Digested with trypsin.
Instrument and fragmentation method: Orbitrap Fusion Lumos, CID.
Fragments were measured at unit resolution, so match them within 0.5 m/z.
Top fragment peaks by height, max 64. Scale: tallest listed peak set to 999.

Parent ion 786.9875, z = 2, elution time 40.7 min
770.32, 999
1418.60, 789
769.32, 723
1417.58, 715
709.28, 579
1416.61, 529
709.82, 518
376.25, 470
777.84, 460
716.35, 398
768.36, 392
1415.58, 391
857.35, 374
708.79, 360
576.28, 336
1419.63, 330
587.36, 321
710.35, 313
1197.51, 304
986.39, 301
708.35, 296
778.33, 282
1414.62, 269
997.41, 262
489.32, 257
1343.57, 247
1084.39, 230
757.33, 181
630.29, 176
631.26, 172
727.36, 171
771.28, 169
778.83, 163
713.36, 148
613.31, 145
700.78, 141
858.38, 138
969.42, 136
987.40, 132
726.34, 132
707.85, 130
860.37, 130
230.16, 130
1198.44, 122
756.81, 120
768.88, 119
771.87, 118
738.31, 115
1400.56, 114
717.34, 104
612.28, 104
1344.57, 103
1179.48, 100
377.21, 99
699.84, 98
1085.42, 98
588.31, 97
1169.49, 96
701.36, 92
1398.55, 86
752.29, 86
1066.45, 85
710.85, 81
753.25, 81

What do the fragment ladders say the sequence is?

Precursor neutral mass is 1571.960 Da (m/z 786.9875, charge state 2+).

The y series is read from the C-terminus and starts from water plus a proton (19.018):
y1 376.25: +357.23 = K(+229.16)
y2 489.32: +113.07 = L/I
y3 576.28: +86.96 = S
y4 713.36: +137.08 = H
y5 770.32: +56.96 = G
y6 857.35: +87.03 = S
y7 986.39: +129.04 = E
Delta mass, final y ion to intact peptide (MH+): 586.58 = K(+229.16) with the terminal +229.16

b fragments, read from the N-terminus, starting with one proton (1.007):
b1 587.36: +586.35 = K(+229.16) with the terminal +229.16
b2 716.35: +128.99 = E
b4 860.37: +144.02 = a gap (could be G + S, in either order)
b5 997.41: +137.04 = H
b6 1084.39: +86.98 = S
b7 1197.51: +113.12 = L/I
Remaining mass between the last b ion and MH+ - H2O: 357.45 = K(+229.16)

[TMT6plex]-K[TMT6plex]ESGHSLK[TMT6plex] is the matched peptide, and its calculated mass is 1571.960 Da. The ladders do not distinguish L from I.

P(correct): 99%
Interpreted peaks: y(1) = 376.25, y(1) isotope = 377.21, y(2) = 489.32, y(3) = 576.28, b(1) = 587.36, b(1) isotope = 588.31, y(4) = 713.36, b(2) = 716.35, b(2) isotope = 717.34, y(5) = 770.32, y(5) isotope = 771.28, prec-H2O^2 = 777.84, y(6) = 857.35, y(6) isotope = 858.38, b(4) = 860.37, y(7)-NH3 or a(5) = 969.42, y(7) = 986.39, y(7) isotope = 987.40, b(5) = 997.41, b(6)-H2O = 1066.45, b(6) = 1084.39, b(6) isotope = 1085.42, b(7)-H2O = 1179.48, b(7) = 1197.51, b(7) isotope = 1198.44